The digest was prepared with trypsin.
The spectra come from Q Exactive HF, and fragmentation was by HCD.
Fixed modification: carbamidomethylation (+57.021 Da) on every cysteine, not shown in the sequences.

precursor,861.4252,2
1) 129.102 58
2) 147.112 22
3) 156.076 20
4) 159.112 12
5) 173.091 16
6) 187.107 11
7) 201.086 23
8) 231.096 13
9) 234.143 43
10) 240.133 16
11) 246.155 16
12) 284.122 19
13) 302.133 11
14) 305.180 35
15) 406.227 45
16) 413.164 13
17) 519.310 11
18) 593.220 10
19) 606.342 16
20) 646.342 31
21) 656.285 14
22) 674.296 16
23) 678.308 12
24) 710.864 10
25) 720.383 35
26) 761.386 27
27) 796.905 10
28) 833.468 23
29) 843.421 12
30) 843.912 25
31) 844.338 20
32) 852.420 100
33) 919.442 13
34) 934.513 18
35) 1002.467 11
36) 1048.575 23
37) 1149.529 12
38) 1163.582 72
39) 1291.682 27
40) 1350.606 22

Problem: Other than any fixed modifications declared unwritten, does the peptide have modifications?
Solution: No, there is none to report.

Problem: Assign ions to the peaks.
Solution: 129.102 is y1-H2O | 147.112 is y1 | 173.091 is a2 | 201.086 is b2 | 231.096 is internal TE | 234.143 is y2 | 284.122 is b3-H2O | 302.133 is b3 | 305.180 is y3 | 406.227 is y4 | 413.164 is b4-H2O | 519.310 is y5 | 606.342 is y6 | 646.342 is y12^2 | 656.285 is b6-H2O | 674.296 is b6 | 710.864 is y13^2 | 720.383 is y7 | 761.386 is y14^2 | 796.905 is y15^2 | 833.468 is y8 | 852.420 is precursor-H2O^2 | 934.513 is y9 | 1002.467 is b9 | 1163.582 is y11 | 1291.682 is y12

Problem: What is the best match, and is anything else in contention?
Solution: EATEKDNTINSLTASK (99%)

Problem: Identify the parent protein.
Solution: Major antigen-like (LOC116302485, A0A6P8ILG1, Actinia tenebrosa), residues 1369 to 1384.

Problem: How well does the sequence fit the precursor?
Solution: That is an error of -7.0 ppm, since the calculated m/z is 861.4312.